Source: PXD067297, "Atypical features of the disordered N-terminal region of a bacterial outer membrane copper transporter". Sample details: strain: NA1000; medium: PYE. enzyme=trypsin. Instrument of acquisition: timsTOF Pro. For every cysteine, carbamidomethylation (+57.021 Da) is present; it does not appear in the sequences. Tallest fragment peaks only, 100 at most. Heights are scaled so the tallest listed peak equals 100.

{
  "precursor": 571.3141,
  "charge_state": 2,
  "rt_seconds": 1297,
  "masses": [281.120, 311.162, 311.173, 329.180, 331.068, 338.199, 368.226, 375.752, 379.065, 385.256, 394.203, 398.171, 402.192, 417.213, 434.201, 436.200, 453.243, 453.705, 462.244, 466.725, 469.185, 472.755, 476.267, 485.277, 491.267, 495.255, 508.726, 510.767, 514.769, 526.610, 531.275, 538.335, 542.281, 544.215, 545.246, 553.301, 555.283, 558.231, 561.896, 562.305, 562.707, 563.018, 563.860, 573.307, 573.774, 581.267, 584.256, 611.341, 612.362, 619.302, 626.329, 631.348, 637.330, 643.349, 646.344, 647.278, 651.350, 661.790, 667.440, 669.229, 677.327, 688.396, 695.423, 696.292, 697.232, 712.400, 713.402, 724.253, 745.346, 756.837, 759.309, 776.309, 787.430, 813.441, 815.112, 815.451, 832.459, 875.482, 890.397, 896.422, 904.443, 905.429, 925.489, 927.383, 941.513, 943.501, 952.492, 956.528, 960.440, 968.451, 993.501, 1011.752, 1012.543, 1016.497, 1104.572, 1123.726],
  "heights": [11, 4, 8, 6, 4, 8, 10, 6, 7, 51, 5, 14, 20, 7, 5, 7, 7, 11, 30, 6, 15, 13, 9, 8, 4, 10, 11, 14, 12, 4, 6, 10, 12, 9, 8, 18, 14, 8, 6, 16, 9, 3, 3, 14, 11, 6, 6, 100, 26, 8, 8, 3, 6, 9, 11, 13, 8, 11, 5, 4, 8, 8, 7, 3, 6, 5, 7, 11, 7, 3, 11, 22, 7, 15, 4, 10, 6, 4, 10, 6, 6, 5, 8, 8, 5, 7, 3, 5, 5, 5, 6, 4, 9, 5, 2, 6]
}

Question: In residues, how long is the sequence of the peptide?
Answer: The peptide is 10 residues long.

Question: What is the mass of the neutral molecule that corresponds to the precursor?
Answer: 1140.614 Da, the result of (m/z minus 1.00728) times 2.

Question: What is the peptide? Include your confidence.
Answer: LSQTTPEPIR (confidence 99%)

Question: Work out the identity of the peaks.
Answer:
m/z 385.256: y3 +PIR
m/z 611.341: y5 +PE
m/z 712.400: y6 +T
m/z 813.441: y7 +T
m/z 941.513: y8 +Q
m/z 514.769: y9^2 +S
m/z 329.180: b3 +LSQ
m/z 531.275: b5 +TT
m/z 368.226: y3-NH3
m/z 462.244: y8-H2O^2
m/z 311.173: b3-H2O
m/z 562.305: parent-H2O^2

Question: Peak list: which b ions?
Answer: b3 and b5.